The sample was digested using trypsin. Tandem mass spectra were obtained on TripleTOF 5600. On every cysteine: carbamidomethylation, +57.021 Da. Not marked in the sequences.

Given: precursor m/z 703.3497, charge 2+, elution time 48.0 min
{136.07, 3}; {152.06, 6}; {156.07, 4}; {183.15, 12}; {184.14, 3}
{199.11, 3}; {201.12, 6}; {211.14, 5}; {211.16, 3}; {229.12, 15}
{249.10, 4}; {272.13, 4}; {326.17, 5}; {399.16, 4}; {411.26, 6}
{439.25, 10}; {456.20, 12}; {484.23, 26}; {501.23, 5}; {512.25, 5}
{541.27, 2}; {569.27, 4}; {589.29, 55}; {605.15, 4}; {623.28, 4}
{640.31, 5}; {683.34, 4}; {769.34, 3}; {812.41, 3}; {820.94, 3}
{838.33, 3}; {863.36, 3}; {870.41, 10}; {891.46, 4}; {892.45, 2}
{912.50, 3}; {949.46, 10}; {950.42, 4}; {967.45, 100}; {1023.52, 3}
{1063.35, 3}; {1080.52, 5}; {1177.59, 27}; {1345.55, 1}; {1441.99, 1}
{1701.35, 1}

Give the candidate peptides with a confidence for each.
VEPLPTEQLNEH - 0.99

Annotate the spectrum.
201.12 a2; 229.12 b2; 326.17 b3; 399.16 y3; 411.26 a4; 439.25 b4; 484.23 y8^2; 512.25 y4; 589.29 y10^2; 623.28 y5-NH3; 640.31 y5; 683.34 internal PTEQLN; 769.34 y6; 870.41 y7; 950.42 y8-NH3; 967.45 y8; 1080.52 y9; 1177.59 y10

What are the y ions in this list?
y3, y4, y5, y6, y7, y8, y9 and y10.